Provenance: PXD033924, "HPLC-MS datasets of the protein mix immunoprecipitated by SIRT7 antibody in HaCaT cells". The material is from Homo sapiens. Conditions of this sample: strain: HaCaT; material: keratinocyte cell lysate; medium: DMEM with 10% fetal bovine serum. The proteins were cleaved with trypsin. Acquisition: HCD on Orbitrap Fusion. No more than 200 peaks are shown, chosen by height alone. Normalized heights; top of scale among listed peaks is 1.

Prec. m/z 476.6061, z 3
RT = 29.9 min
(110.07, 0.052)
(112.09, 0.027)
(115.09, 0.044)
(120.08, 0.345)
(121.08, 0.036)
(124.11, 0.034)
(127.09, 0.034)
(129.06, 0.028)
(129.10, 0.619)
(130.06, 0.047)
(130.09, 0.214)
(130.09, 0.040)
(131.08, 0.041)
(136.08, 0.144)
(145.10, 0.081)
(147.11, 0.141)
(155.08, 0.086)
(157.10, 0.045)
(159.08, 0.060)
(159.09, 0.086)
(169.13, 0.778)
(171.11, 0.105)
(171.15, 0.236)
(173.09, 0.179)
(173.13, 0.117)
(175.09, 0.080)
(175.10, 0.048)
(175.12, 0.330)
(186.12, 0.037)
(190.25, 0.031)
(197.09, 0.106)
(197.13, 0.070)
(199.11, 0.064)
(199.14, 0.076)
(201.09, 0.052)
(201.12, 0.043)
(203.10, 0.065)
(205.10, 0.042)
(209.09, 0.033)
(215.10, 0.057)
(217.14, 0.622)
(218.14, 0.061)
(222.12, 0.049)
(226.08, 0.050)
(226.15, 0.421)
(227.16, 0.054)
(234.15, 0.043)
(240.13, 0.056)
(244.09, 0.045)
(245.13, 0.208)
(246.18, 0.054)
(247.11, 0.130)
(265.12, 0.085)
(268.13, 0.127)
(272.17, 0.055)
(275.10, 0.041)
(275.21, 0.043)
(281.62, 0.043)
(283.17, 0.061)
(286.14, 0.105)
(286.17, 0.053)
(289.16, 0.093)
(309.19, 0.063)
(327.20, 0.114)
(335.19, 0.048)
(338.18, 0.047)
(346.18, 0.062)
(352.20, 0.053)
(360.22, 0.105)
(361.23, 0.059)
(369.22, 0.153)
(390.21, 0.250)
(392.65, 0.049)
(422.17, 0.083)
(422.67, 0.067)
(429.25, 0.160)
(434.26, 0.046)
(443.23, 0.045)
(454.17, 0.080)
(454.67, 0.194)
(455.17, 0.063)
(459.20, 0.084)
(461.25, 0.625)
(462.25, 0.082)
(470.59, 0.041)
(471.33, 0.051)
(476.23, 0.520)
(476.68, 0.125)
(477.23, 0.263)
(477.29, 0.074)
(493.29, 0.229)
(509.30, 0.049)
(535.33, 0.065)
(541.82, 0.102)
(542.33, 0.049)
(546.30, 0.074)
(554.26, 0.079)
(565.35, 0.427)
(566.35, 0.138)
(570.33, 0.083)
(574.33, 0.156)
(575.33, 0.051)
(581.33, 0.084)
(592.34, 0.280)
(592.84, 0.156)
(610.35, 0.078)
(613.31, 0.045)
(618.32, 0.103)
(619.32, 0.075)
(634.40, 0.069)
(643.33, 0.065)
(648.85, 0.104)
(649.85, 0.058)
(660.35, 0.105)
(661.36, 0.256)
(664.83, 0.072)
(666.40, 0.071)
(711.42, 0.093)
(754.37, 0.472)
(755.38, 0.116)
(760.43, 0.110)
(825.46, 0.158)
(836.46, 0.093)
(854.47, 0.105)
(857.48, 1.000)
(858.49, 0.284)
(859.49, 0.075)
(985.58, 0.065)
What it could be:
- LMTPKPVSIATNR, probability 99%
Modified residues: none; Calculated mass: 1426.7966 Da; Precursor error: -0.1 ppm; Bond coverage: 11 of 12; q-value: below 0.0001; Taxon: Homo sapiens; Neutral mass: 1426.796 Da; Order taken from the database: L1-M2
Identified fragments: 112.09 (Imm-R-17), 175.12 (y1), 217.14 (a2), 218.14 (a2 13C), 222.12 (y4-18^2+), 245.13 (b2), 286.17 (internal-IAT), 289.16 (y2), 309.19 (internal-TPK-18), 327.20 (internal-TPK), 346.18 (b3), 390.21 (y3), 429.25 (y8^2+), 443.23 (b4), 461.25 (y4), 462.25 (y4 13C), 493.29 (y9^2+), 541.82 (y10^2+), 570.33 (b11^2+), 574.33 (y5), 592.34 (y11^2+), 592.84 (y11^2+ 13C), 648.85 (y12-18^2+), 661.36 (y6), 760.43 (y7), 836.46 (b8-18), 854.47 (b8), 857.48 (y8), 858.49 (y8 13C), 859.49 (y8 13C2), 985.58 (y9)